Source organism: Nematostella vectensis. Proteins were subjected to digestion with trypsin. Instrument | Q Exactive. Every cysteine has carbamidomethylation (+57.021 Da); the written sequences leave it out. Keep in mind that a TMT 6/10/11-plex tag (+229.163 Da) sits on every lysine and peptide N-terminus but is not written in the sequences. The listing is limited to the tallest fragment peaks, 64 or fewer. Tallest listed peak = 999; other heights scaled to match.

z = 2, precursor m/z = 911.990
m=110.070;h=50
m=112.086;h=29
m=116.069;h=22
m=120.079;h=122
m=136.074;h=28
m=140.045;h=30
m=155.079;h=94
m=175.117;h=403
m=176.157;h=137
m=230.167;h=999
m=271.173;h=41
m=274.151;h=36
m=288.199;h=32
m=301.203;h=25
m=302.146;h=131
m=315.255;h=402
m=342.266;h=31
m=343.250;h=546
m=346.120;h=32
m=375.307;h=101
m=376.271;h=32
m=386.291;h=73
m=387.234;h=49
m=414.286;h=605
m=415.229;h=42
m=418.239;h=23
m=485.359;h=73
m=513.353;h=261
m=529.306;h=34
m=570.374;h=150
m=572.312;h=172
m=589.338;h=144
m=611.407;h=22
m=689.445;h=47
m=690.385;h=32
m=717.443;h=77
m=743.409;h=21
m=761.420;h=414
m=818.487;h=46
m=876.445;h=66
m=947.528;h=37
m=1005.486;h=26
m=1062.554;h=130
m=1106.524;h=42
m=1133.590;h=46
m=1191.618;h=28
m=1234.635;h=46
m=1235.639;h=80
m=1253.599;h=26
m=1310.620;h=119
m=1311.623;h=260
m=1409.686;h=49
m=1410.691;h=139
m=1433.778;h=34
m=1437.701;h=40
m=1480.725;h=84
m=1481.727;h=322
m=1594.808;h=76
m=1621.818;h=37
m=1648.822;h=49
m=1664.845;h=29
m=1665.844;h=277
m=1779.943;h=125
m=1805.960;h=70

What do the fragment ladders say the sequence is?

A neutral mass of 1821.965 Da follows from the precursor at m/z 911.990 with charge 2+.

y fragments, read from the C-terminus, starting with one water and one proton (19.018):
y1 175.117: +156.099 = R
y2 288.199: +113.082 = L/I
y? 589.338: +301.139 = a gap, left open
y? 690.385: +101.047 = T
y? 761.420: +71.035 = A
y? 876.445: +115.025 = D
y? 1005.486: +129.041 = E
y? 1106.524: +101.038 = T
y? 1253.599: +147.075 = F
y? 1310.620: +57.021 = G
y? 1409.686: +99.066 = V
y? 1480.725: +71.039 = A
The last y ion falls 342.25 short of MH+, which corresponds to L/I with the terminal +229.16

b ladder as read from the N-terminus, with a proton (1.007) as the base:
b1 343.250: +342.243 = L/I with the terminal +229.16
b2 414.286: +71.036 = A
b3 513.353: +99.067 = V
b4 570.374: +57.021 = G
b5 717.443: +147.069 = F
b6 818.487: +101.044 = T
b7 947.528: +129.041 = E
b8 1062.554: +115.026 = D
b9 1133.590: +71.036 = A
b10 1234.635: +101.045 = T

From these steps alone: LAVGFTEDAT[301.139]LR. L stands for leucine or isoleucine, which have the same mass.

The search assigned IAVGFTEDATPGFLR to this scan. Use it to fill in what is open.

301.139 Da is PGF, whose residues add up to 301.143.
Whole peptide: calculated 1821.983 Da, measured 1821.965.

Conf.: 99%
Interpreted peaks: 175.117 y1 | 288.199 y2 | 589.338 y5 | 690.385 y6 | 761.420 y7 | 876.445 y8 | 1005.486 y9 | 1106.524 y10 | 1253.599 y11 | 1310.620 y12 | 1409.686 y13 | 1480.725 y14 | 343.250 b1 | 414.286 b2 | 513.353 b3 | 570.374 b4 | 717.443 b5 | 818.487 b6 | 947.528 b7 | 1062.554 b8 | 1133.590 b9 | 1234.635 b10 | 271.173 y2-NH3 | 418.239 y3-NH3 | 572.312 y5-NH3 | 743.409 y7-H2O | 315.255 a1 | 386.291 a2 | 485.359 a3 | 689.445 a5 | 155.079 internal PG | 302.146 internal PGF | 346.120 internal TED | 415.229 internal PGFL | 112.086 R-NH3 immonium | 120.079 F immonium | 230.167 tag ion